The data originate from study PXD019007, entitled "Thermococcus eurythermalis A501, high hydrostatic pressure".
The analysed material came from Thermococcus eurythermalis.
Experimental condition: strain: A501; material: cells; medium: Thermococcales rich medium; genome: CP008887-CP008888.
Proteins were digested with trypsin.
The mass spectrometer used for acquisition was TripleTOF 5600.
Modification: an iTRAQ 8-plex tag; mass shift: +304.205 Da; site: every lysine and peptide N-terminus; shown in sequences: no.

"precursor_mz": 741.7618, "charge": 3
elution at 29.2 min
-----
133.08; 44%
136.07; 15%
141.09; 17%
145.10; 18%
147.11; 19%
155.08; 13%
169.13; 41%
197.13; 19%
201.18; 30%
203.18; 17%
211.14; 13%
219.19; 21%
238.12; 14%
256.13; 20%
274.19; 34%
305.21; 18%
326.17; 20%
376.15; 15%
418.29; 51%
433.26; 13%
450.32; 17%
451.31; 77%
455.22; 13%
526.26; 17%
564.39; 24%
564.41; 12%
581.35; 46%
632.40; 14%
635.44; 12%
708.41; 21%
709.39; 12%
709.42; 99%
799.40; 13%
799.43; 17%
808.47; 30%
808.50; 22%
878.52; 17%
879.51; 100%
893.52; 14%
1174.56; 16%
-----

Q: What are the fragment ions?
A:
451.31,y1
564.41,y2
635.44,y3
893.52,y5
708.41,y11++
418.29,b1
581.35,b2
709.42,b3
808.50,b4
879.51,b5
274.19,y2-NH3++
155.08,internal-PG
169.13,internal-PV-CO
197.13,internal-PV
238.12,internal-PGT-H2O
256.13,internal-PGT
326.17,internal-PVE
136.07,immonium Y

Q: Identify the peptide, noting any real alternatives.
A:
1. LYQVAPGTPVEEAIK (prob. 0.99)